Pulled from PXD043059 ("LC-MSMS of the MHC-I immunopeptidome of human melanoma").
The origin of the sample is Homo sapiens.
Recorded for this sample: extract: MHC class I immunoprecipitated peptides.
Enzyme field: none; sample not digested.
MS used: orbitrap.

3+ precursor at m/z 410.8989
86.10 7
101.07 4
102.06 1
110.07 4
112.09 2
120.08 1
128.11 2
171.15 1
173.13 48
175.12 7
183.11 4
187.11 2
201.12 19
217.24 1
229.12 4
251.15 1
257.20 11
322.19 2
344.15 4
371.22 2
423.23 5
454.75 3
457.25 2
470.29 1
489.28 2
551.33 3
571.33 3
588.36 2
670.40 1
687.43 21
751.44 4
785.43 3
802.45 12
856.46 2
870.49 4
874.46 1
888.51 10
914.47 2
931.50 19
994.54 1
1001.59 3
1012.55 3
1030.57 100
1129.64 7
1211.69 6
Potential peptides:
1. TVVEDVTVGRR, 0.99
Modified residues: none
Formula: C51H91N17O18
Precursor mass error: +1.7 ppm
Share of listed intensity explained: 77%
Backbone bonds with an ion: 7 of 10
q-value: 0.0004
Fragment annotation:
- 102.06: immonium E
- 112.09: immonium R-17
- 173.13: a2
- 175.12: y1
- 183.11: b2-18
- 201.12: b2
- 229.12: int. VE
- 344.15: int. VED
- 371.22: y3-17
- 457.25: y8-18^2
- 470.29: y4-17
- 571.33: y5-17
- 588.36: y5
- 670.40: y6-17
- 687.43: y6
- 785.43: y7-17
- 802.45: y7
- 914.47: y8-17
- 931.50: y8
- 1012.55: y9-18
- 1030.57: y9
- 1129.64: y10